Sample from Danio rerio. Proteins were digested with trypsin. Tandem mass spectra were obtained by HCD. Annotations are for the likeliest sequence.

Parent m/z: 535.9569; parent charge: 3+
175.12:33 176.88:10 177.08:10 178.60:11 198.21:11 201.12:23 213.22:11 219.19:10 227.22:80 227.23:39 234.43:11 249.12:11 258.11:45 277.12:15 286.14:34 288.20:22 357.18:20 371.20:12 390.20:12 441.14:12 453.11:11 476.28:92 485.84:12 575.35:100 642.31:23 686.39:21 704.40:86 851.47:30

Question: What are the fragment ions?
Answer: y1 +R 175.12, y2 +I 288.20, y4 +ST 476.28, y5 +V 575.35, y6 +E 704.40, y7 +F 851.47, b3 +AGE 258.11, b4 +V 357.18, b7 +LGD 642.31, y6-18 686.39, internal FE-28 249.12, internal FE 277.12, internal GEV 286.14, internal LFE 390.20

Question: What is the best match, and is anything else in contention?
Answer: AGEVLGDLFEVSTIR (prob. 0.99)

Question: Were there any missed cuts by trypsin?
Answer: None present.

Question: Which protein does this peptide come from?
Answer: Uncharacterized protein LOC767682 (sb:cb283, Q08CQ0), residues 410 to 424; number of other genes with the same peptide: 1.

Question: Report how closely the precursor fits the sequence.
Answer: The deviation from the calculated m/z of 535.9543 is +4.9 ppm.